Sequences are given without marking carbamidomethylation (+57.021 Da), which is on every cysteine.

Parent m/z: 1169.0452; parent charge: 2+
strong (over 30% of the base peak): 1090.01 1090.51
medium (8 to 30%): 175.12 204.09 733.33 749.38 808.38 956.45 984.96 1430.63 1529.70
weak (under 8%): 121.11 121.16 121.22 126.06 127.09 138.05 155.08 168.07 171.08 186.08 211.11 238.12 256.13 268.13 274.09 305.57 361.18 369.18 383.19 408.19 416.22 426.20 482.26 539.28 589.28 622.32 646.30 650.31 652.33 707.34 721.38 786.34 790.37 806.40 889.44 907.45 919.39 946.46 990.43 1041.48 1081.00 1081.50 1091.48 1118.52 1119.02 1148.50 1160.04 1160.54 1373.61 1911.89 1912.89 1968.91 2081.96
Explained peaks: y1 at 175.12 | y3 at 361.18 | y5 at 589.28 | y6 at 646.30 | y7 at 733.33 | y9 at 919.39 | y10 at 990.43 | y11 at 1091.48 | y12 at 1148.50 | y14 at 1373.61 | y15 at 1430.63 | y16 at 1529.70 | y20 at 1911.89 | y20++ at 956.45 | y21 at 1968.91 | y21++ at 984.96 | y22 at 2081.96 | y22++ at 1041.48 | y23++ at 1090.01 | y24++ at 1118.52 | b3 at 256.13 | b4 at 369.18 | b5 at 426.20 | b9 at 808.38 | b10 at 907.45 | y23-H2O++ at 1081.00 | y23-NH3++ at 1081.50 | b3-H2O at 238.12 | b5-H2O at 408.19 | b9-H2O at 790.37 | b10-H2O at 889.44 | b11-H2O at 946.46 | precursor-H2O++ at 1160.04 | precursor-NH3++ at 1160.54 | int GP-CO at 127.09 | int GP at 155.08 | int P[Oxidation]G at 171.08 | int PP[Oxidation] at 211.11 | int GPP[Oxidation] at 268.13 | int P[Oxidation]P[Oxidation]GV at 383.19 | int P[Oxidation]P[Oxidation]GVV at 482.26 | int P[Oxidation]P[Oxidation]GVVG at 539.28 | y23++ isotope at 1090.51 | y24++ isotope at 1119.02 | y20 isotope at 1912.89
Peptide call: TGPP[Oxidation]GP[Oxidation]P[Oxidation]GVVGPQGTAGESGPMGER
Est. probability: 75%

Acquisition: The biological material was derived from Mus musculus. Bone/cartilage: DTT/IAA, 4 M GuHCl, trypsin; plasma and cryomilled skin: urea/SDS extraction, methanol/chloroform precipitation, trypsin; C18 SPE. Nano-LC (50 cm EASY-Spray, 60 min gradient) on Orbitrap Fusion Lumos or Q Exactive HF. Experimental condition: treatment: pulsed SILAC heavy lysine diet. The peptides come from proteins digested with trypsin. The technique used to fragment the peptides was HCD.